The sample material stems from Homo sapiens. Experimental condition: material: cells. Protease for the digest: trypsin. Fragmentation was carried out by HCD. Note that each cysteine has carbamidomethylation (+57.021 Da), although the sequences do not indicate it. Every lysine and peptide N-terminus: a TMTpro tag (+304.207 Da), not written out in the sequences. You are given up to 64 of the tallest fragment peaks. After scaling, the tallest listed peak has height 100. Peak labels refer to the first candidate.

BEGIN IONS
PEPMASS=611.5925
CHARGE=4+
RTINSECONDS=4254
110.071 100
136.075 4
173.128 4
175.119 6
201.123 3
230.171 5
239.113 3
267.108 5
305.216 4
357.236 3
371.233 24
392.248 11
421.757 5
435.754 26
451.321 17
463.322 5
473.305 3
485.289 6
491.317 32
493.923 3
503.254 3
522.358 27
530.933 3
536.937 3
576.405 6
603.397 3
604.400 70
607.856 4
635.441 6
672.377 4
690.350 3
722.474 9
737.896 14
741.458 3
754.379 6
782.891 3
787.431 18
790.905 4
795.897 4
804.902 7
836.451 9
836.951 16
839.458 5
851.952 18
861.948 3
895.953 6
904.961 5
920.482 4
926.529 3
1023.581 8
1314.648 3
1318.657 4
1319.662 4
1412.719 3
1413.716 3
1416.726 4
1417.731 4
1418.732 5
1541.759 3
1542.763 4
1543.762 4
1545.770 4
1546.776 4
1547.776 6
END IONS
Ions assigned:
451.32,y1
522.36,y2
635.44,y3
722.47,y4
672.38,y9++
737.90,y10++
787.43,y11++
851.95,y12++
920.48,y13++
392.25,b1
491.32,b2
604.40,b3
741.46,b4
371.23,b4++
435.75,b5++
485.29,b6++
690.35,b9++
754.38,b10++
804.90,b11++
904.96,b13++
473.31,b2-H2O
795.90,b11-H2O++
895.95,b13-H2O++
463.32,a2
576.41,a3
173.13,int. LS-CO
201.12,int. LS
239.11,int. HE-CO
267.11,int. HE
110.07,H immonium
305.22,tag ion
Candidate sequences:
* SVLHEVMEQQTLSIAK with a sodium ion in place of a proton (+21.982 Da) (unlocalised) (90%)
Protein match: DNA replication licensing factor MCM4 (MCM4, P33991)